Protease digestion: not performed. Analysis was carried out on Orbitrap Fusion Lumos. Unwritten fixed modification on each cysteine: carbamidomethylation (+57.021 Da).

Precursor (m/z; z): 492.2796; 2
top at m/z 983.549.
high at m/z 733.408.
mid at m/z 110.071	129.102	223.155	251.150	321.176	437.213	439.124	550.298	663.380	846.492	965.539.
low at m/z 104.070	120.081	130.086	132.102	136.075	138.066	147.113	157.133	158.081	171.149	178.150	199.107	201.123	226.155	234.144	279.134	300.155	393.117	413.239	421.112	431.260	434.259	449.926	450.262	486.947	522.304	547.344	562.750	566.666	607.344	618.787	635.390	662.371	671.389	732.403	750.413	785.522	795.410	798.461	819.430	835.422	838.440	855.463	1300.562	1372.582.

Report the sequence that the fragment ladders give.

The precursor at m/z 492.2796 with charge 2+ has a neutral mass of 982.545 Da.

Take water plus a proton (19.018) as the start and read the y series from the C-terminus:
y1 147.113: +128.095 = K
y2 234.144: +87.031 = S
y3 321.176: +87.032 = S
y4 434.259: +113.083 = L/I
y5 547.344: +113.085 = L/I
y6 662.371: +115.027 = D
y7 733.408: +71.037 = A
y8 846.492: +113.084 = L/I
Gap between the last y ion and the whole peptide (MH+): 137.06 = H

b series read N-terminus first; origin at a proton (1.007):
b2 251.150: +250.143 = a gap that could be H + L/I
b? 437.213: +186.063 = a gap that could be W, or A + D, or E + G
b? 550.298: +113.085 = L/I
b? 663.380: +113.082 = L/I
b? 750.413: +87.033 = S
Last b ion to MH+ minus water: 215.13 = a gap that could be K + S

Answer: the peptide is HLADILSSK, with calculated mass 982.545 Da. The mass differences alone cannot distinguish L from I.

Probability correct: 99%
Annotated peaks: y1 at 147.113; y2 at 234.144; y3 at 321.176; y4 at 434.259; y5 at 547.344; y6 at 662.371; y7 at 733.408; y8 at 846.492; b2 at 251.150; b4 at 437.213; b5 at 550.298; b6 at 663.380; b7 at 750.413; y1-H2O at 129.102; y1-NH3 at 130.086; b7-H2O at 732.403; b8-H2O at 819.430; a2 at 223.155; a5 at 522.304; a6 at 635.390; precursor at 983.549; LS internal at 201.123; LAD internal at 300.155; LADI internal at 413.239; Imm-H at 110.071